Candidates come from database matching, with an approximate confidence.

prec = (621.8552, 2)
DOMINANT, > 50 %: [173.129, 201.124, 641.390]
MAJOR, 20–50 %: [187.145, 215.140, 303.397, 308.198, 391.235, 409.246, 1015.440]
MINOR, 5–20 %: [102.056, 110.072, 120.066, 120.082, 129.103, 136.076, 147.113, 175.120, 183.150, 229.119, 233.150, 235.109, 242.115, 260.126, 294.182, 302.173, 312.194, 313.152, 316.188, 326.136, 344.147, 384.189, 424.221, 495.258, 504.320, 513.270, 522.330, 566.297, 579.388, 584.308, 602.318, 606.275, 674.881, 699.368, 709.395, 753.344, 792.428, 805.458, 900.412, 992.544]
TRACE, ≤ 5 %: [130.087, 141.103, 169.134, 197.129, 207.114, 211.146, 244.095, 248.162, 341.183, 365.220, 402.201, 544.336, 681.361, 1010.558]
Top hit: SITGTAAPPLTLT (firm, 99%)
Calculated mass: 1241.6867 Da
Precursor mass error: +7.3 ppm
Bonds covered: 6 of 12
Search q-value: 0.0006
From protein: ATPase family AAA domain-containing protein 3A homolog (bor, Q9VEX6)
Protein's organism: Drosophila melanogaster
Peptide ends: one end was not made by the enzyme
Peaks accounted for:
102.056 y1-H2O
120.066 y1
173.129 a2
183.150 PL-CO internal
201.124 b2
211.146 PL internal
215.140 y2-H2O
233.150 y2
242.115 TGT-H2O internal
260.126 TGT internal
294.182 PLT-H2O internal
302.173 b3
308.198 PPL internal
312.194 PLT internal
316.188 y3-H2O
341.183 b4-H2O
409.246 PPLT internal
513.270 b6-H2O
522.330 PPLTL internal
544.336 y5
584.308 b7-H2O
602.318 b7
641.390 y6
681.361 b8-H2O
699.368 b8
992.544 b11-H2O
1010.558 b11

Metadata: The biological material was derived from Drosophila melanogaster. Proteolysis: trypsin. Fragment ions were generated by HCD.